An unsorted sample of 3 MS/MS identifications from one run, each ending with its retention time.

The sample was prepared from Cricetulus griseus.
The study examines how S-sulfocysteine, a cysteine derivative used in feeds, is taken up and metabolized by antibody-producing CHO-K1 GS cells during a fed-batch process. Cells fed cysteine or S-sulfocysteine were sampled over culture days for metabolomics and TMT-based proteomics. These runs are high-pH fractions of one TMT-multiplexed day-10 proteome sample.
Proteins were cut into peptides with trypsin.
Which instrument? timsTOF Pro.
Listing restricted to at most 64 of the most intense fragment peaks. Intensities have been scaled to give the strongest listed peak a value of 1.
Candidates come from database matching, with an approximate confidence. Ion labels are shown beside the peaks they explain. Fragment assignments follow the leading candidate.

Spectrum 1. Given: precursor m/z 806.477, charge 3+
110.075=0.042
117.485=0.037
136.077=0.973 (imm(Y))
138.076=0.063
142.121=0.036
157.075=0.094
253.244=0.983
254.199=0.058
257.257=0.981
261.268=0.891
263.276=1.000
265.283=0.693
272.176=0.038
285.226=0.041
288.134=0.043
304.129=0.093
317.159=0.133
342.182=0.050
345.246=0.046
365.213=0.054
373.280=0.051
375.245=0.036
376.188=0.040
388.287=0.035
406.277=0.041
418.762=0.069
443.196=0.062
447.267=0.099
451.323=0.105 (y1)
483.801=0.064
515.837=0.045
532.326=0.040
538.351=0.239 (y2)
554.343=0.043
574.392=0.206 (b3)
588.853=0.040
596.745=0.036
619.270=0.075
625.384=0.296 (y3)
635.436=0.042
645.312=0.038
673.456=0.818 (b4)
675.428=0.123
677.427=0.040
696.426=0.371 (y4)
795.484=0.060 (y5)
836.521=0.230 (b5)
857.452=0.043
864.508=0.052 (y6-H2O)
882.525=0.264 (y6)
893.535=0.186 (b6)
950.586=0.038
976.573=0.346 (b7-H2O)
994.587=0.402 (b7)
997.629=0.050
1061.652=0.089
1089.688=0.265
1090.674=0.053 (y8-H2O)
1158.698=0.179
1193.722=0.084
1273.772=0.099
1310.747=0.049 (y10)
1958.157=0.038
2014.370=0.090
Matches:
- [+304.2071]-VVAVYGTLSDLLSVASSK[+304.2071], 99%
RT (min): 174.3

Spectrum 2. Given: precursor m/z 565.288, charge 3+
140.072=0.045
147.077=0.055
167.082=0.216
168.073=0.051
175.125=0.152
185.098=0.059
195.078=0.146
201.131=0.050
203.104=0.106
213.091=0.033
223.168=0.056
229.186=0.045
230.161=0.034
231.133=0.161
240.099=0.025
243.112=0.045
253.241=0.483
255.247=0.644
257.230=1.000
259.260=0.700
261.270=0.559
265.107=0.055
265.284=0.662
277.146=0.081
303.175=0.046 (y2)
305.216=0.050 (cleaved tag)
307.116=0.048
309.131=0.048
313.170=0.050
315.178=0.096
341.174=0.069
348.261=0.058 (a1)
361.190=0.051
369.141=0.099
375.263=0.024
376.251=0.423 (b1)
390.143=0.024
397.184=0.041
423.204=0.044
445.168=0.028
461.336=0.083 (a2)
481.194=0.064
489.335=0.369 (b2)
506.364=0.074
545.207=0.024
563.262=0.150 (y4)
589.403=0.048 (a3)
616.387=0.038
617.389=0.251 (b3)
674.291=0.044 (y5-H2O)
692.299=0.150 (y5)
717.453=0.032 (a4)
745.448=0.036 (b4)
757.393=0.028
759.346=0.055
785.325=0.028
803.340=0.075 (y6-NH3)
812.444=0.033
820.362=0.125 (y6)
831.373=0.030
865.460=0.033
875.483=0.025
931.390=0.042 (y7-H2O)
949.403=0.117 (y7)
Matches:
- [+304.2071]-ALQQEQEMEQR, 99%
RT (min): 63.3

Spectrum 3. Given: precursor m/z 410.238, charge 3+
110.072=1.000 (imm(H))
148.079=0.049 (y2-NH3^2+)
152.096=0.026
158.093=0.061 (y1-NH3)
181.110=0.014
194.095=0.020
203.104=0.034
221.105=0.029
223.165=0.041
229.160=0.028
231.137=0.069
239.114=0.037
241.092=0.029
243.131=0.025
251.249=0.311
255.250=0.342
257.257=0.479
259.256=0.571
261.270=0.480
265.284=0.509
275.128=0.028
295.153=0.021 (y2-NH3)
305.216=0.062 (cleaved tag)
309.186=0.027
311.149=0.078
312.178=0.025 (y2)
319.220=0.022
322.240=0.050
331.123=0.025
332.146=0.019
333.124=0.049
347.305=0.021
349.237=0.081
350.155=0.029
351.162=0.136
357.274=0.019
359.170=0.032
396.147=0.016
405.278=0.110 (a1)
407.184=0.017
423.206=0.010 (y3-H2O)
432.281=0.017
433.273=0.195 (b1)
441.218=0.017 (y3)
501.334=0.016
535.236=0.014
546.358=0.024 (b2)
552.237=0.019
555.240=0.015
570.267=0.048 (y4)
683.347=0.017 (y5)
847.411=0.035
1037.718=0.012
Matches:
- [+304.2071]-QLLEEHR, 98%
RT (min): 51.1